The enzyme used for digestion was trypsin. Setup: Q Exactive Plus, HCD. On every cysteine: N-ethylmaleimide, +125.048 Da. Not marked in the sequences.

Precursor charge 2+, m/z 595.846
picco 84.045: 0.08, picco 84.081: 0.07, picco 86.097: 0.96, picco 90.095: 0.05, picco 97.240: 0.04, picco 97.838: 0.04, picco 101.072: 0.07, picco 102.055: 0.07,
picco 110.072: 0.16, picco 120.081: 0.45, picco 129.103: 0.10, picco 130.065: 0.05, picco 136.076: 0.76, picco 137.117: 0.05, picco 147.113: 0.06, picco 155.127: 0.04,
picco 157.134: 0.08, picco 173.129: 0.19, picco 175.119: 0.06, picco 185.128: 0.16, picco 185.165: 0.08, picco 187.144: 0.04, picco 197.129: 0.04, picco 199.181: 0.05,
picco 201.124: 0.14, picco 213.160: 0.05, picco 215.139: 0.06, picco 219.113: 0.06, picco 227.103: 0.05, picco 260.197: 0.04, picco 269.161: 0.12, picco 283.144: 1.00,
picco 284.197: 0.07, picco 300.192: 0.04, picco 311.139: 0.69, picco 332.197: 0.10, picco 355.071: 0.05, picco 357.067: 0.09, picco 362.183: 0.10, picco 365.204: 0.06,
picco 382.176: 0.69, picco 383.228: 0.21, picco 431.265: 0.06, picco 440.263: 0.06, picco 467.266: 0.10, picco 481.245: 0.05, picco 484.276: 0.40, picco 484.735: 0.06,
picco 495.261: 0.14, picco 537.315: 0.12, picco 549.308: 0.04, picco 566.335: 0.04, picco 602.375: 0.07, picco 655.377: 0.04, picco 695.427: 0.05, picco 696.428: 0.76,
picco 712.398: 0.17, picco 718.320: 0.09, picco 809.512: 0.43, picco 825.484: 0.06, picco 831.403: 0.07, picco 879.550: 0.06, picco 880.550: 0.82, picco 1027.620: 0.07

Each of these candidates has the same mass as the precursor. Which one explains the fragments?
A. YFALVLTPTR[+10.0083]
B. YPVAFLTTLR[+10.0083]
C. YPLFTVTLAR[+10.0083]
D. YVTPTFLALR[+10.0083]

Choice A (YFALVLTPTR[+10.0083]). Matching b and y ions: 10 for A, 2 for B, 2 for C and 2 for D.

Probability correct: 0.99
Explained peaks:
a2+: 283.144
imm(L/I): 86.097
y8+: 880.550
y6+: 696.428
imm(Y): 136.076
b3+: 382.176
b2+: 311.139
imm(F): 120.081
y7+: 809.512
y4+: 484.276
y3+: 383.228
y1+: 185.128
b4+: 495.261
a4+: 467.266
internal FAL: 332.197
internal LV-CO: 185.165
internal ALV: 284.197
y9+: 1027.620
internal FA: 219.113
internal LT: 215.139
internal FALV: 431.265
internal LV: 213.160
internal LT-CO: 187.144
internal LT-H2O: 197.129